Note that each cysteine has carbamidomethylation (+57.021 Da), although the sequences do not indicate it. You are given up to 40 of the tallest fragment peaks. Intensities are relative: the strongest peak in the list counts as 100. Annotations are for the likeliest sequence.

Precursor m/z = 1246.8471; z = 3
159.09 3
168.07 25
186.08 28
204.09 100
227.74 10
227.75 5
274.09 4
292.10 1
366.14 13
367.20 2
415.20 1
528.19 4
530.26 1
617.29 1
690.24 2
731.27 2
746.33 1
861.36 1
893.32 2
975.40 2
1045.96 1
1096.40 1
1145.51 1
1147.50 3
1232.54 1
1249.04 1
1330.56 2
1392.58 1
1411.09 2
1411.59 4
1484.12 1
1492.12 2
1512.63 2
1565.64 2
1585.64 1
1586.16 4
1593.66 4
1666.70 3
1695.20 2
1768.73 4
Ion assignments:
- 159.09: imm. W
- 168.07: oxonium HexNAc-2H2O
- 186.08: oxonium HexNAc-H2O
- 204.09: oxonium HexNAc
- 366.14: oxonium HexHexNAc
- 367.20: y3
- 415.20: b3
- 528.19: oxonium Hex2HexNAc
- 530.26: y4
- 617.29: y5
- 746.33: y6
- 861.36: y7
- 975.40: y8
- 1045.96: Y0^2
- 1145.51: y10
- 1147.50: Y1^2
- 1232.54: y11
- 1249.04: Y2^2
- 1392.58: y12
- 1411.09: Y4^2
- 1411.59: Y4^2 isotope
- 1492.12: Y5^2
Sequence: LDWLGNCSGLNDESYGYK with an N-glycan of about 1648 Da, composition not settled, 0.90
Observed mass: 3737.519 Da

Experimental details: Protease for the digest: trypsin. Dissociation method: HCD.